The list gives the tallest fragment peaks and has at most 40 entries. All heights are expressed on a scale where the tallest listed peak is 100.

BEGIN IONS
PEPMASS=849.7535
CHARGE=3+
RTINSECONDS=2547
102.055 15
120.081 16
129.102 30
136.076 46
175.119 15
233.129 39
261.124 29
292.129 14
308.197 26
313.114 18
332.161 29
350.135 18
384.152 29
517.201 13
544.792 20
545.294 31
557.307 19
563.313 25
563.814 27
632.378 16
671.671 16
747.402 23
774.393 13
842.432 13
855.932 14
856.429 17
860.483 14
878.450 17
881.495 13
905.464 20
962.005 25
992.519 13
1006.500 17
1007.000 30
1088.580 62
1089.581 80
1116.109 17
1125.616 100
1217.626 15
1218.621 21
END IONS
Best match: EGSGAYQVSWNELPFNSLHALAR picked at isotope +1 [35%]; or EGSGAYQVSWN[Deamidated]ELPFNSLHALAR [20%]
Either deamidation, or the instrument picked a heavier isotope.
Matched peaks (first sequence): [(175.119, "y_1 +R"), (881.495, "y_8"), (1125.616, "y_10 +PF"), (563.313, "y_10++"), (313.114, "b_4-H2O"), (384.152, "b_5-H2O"), (102.055, "a_1"), (292.129, "internal-GAY"), (517.201, "internal-SWNE"), (120.081, "imm F"), (136.076, "imm Y"), (563.814, "y_10++ isotope")]

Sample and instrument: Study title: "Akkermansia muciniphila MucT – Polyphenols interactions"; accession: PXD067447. This sample is of Akkermansia muciniphila ATCC BAA-835 origin. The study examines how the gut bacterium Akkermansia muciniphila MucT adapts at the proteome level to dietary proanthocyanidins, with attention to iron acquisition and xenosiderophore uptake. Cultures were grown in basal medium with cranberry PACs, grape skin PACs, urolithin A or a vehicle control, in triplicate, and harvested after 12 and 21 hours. Sample conditions: strain: MucT (ATCC BAA-835); material: cells; medium: basal medium; treatment: vehicle control; time: 12 h. Cleaved with trypsin. How were the spectra acquired? On Orbitrap Exploris 480, using HCD.